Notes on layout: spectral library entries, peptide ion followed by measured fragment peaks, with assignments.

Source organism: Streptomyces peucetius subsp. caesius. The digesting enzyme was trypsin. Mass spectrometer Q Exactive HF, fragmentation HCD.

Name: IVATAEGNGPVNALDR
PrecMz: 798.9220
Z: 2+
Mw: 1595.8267
mz: [110.072,129.102,136.076,147.113,171.112,173.092,175.119,185.165,197.130,200.103,201.087,201.123,213.160,216.098,225.685,226.119,229.118,242.149,254.150,258.109,269.123,272.161,284.197,290.146,311.171,324.193,325.187,329.182,339.203,340.124,343.197,357.176,367.234,371.192,373.173,403.228,426.198,438.268,442.268,444.207,455.190,458.225,470.262,474.265,568.274,569.265,584.378,586.287,588.308,685.353,699.369,780.400,784.434,786.428,801.930,841.452,955.497,1012.518,1138.557,1141.561,1212.606,1213.591,1313.648,1384.695]
ab: [0.35,0.27,0.13,0.13,0.13,0.20,0.61,0.80,0.12,0.13,0.12,0.19,0.92,0.50,0.12,0.27,0.17,0.18,0.18,0.51,0.11,0.16,0.31,0.17,0.18,0.12,0.21,0.60,0.20,0.19,0.25,0.20,0.14,0.29,0.14,0.13,0.17,0.17,0.21,0.19,0.17,0.13,0.15,0.13,0.22,0.12,0.39,0.28,0.21,0.13,0.20,0.13,0.41,0.13,0.19,0.60,0.36,1.00,0.25,0.60,0.35,0.20,0.31,0.34]
annotation: [null,null,null,null,"internal VA","internal AT","y1","a2","internal PV",null,"internal AE","internal LD-CO","b2",null,null,null,"internal LD",null,"internal GPV","internal AEG","internal NGP","internal VAT","b3","y2","internal PVN",null,null,null,null,null,"internal VATA",null,"b4-H2O",null,"internal ATAE","y3",null,"b5-H2O",null,null,null,null,null,"y4",null,null,null,null,"y5",null,null,null,"y7",null,null,"y8","y9","y10",null,"y11","y12",null,"y13","y14"]
Confidence: confident, 99%

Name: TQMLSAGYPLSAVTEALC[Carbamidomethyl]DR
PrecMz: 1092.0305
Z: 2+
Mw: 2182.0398
mz: [171.113,175.119,195.077,201.124,204.135,212.103,217.138,225.665,229.119,230.114,245.132,254.151,260.106,268.166,284.139,298.175,300.157,301.502,317.218,332.164,361.154,370.173,371.190,373.192,397.225,446.243,450.177,456.230,474.241,479.198,501.210,535.289,558.233,563.260,584.378,634.301,635.295,671.313,689.328,721.294,763.336,834.382,864.388,963.454,990.522,1034.488,1105.540,1121.532,1157.551,1234.596,1313.654,1314.656,1319.686,1331.664,1494.726,1551.749,1553.732,1622.789,1709.813,1711.799,1715.903,1822.884,1823.893,1953.935]
ab: [0.02,0.10,0.05,0.02,0.02,0.04,0.02,0.02,0.04,0.45,0.03,0.03,0.02,0.02,0.03,0.02,0.07,0.02,0.03,0.04,0.26,0.05,0.03,0.02,0.03,0.02,0.04,0.02,0.04,0.02,0.03,0.02,0.03,0.03,0.08,0.10,0.02,0.03,0.02,0.04,0.03,0.03,0.10,0.06,0.03,0.07,0.03,0.07,0.02,0.02,0.03,0.04,0.03,1.00,0.09,0.29,0.06,0.14,0.16,0.05,0.03,0.02,0.04,0.02]
annotation: ["internal AV","y1",null,"internal LS",null,"b2-H2O","internal ML-CO",null,null,"b2","internal ML",null,"internal QM",null,null,"internal PLS",null,null,null,"internal MLS","b3",null,null,"internal QML",null,"a4","y3","b4-H2O","b4",null,null,null,null,"y4",null,"y5",null,"b7-H2O","b7",null,"y6","b8-H2O","y7","y8",null,"y9",null,"y10",null,"y11","y12-H2O","y12-NH3","b13","y12","y13","y14",null,"y15","y16",null,null,"y17","y17+i","y18"]
Confidence: confident, 99%

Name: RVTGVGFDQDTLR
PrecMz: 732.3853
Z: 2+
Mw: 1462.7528
mz: [110.072,112.087,115.087,129.102,143.118,157.109,158.093,169.098,169.134,173.092,175.119,186.087,187.145,201.087,211.155,224.996,228.135,228.182,239.150,244.096,256.177,271.178,272.124,288.202,299.173,343.198,345.224,357.226,389.251,461.216,489.284,504.284,506.306,513.314,519.762,535.265,604.309,615.321,632.337,680.820,710.373,723.380,723.874,729.353,776.393,815.408,832.432,860.431,951.449,972.509,997.493,1058.486,1075.519,1077.538,1107.531,1158.559,1176.567,1208.588,1261.658,1263.606,1289.667,1307.650,1360.659,1404.698]
ab: [0.21,0.17,0.13,0.20,0.14,0.16,0.18,0.12,0.17,0.13,0.96,0.09,0.09,0.51,0.16,0.19,0.10,0.08,0.08,0.08,0.08,0.13,0.54,0.10,0.09,0.08,0.10,0.08,1.00,0.09,0.11,0.13,0.08,0.12,0.09,0.14,0.09,0.08,0.89,0.12,0.24,0.26,0.84,0.58,0.10,0.18,0.90,0.25,0.12,0.08,0.17,0.14,0.59,0.08,0.10,0.10,0.09,0.19,0.12,0.08,0.12,0.18,0.12,0.08]
annotation: [null,"imm. R-NH3",null,null,null,"y1-H2O","y1-NH3",null,null,null,"y1",null,null,null,null,null,null,"a2","b2-NH3","internal DQ","b2","y2-NH3",null,"y2",null,null,null,"b3","y3",null,null,"y4",null,"b5",null,null,null,null,"y5",null,null,"precursor-H2O(2+)","precursor-NH3(2+)","y6-H2O",null,"b8-NH3","b8",null,"y8",null,null,"b10-NH3","b10",null,"y10","b11-H2O","b11","y11","a12",null,"b12","y12",null,null]
Confidence: confident, 99%